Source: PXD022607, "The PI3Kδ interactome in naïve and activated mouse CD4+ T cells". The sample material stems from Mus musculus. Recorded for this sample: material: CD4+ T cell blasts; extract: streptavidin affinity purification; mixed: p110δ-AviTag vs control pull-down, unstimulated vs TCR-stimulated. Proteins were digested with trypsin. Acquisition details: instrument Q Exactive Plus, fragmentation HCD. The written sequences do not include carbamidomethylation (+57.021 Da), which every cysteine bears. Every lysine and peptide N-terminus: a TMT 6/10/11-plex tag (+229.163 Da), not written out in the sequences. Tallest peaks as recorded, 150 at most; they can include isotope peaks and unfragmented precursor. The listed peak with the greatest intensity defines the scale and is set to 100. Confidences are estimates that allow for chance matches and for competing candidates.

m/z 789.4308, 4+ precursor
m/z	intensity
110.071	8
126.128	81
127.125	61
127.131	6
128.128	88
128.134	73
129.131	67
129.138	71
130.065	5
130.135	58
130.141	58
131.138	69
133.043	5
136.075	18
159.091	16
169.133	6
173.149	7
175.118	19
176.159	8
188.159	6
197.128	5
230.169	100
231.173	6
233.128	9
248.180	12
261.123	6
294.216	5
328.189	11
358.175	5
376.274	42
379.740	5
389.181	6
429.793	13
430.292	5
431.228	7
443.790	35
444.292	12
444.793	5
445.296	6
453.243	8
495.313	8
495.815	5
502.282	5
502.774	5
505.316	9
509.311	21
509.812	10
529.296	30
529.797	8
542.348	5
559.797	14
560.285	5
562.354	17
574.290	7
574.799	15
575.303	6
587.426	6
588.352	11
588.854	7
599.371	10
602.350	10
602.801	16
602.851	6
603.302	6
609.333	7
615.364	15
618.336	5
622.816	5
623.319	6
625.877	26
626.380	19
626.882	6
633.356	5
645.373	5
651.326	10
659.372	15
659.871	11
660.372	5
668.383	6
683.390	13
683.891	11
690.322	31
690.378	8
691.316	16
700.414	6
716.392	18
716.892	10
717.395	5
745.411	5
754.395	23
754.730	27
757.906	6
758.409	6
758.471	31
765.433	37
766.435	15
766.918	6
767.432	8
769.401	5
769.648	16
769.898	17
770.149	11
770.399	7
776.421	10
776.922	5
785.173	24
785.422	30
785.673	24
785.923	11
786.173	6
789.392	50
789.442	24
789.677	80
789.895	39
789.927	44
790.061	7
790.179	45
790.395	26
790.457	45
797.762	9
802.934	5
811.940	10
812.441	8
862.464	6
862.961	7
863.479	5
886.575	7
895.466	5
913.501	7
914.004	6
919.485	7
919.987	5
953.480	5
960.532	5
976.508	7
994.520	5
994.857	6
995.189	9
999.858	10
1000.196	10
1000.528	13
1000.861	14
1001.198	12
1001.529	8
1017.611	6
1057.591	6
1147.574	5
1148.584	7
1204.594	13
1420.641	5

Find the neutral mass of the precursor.
Result 3153.694 Da; calc: (m/z − 1.00728) × 4.

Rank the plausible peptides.
KLGEMWNNTAADDKQPYEK, probability 99%

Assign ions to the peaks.
126.13 = tag reporter | 127.13 = tag reporter | 127.13 = tag reporter | 128.13 = tag reporter | 128.13 = tag reporter | 129.13 = tag reporter | 129.14 = tag reporter | 130.14 = tag reporter | 130.14 = tag reporter | 131.14 = tag reporter | 136.08 = immonium Y | 159.09 = immonium W | 230.17 = intact tag | 231.17 = intact tag isotope | 294.22 = b1++ | 376.27 = y1 | 389.18 = internal QPY | 443.79 = b4++ | 444.29 = b4++ isotope | 444.79 = b4++ 2nd isotope | 505.32 = y2 | 509.31 = b5++ | 509.81 = b5++ isotope | 587.43 = b1 | 602.35 = b6++ | 602.85 = b6++ isotope | 625.88 = y6++ | 626.38 = y6++ isotope | 626.88 = y6++ 2nd isotope | 659.37 = b7++ | 659.87 = b7++ isotope | 660.37 = b7++ 2nd isotope | 668.38 = y3 | 683.39 = y7++ | 683.89 = y7++ isotope | 716.39 = b8++ | 716.89 = b8++ isotope | 717.40 = b8++ 2nd isotope | 757.91 = b9-H2O++ | 758.41 = b9-H2O++ isotope | 765.43 = y4 | 766.44 = y4 isotope | 766.92 = b9++ | 767.43 = y4 2nd isotope | 776.42 = y9++ | 776.92 = y9++ isotope | 785.17 = parent-NH3++++ | 785.42 = parent-NH3++++ isotope | 785.67 = parent-NH3++++ 2nd isotope | 785.92 = parent-NH3++++ 3rd isotope | 802.93 = y10-H2O++ | 811.94 = y10++ | 812.44 = y10++ isotope | 862.46 = y11++ | 862.96 = y11++ isotope | 886.58 = b4 | 895.47 = b12++ | 919.49 = y12++ | 919.99 = y12++ isotope | 976.51 = y13++ | 1017.61 = b5

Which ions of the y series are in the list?
y1, y2, y3, y4, y6, y7, y9, y10, y11, y12 and y13.

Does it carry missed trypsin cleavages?
2 (after K1 and K14).

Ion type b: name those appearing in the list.
b1, b4, b5, b6, b7, b8, b9 and b12.

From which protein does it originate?
High mobility group protein B1 (Hmgb1, P63158), residues 128 to 146.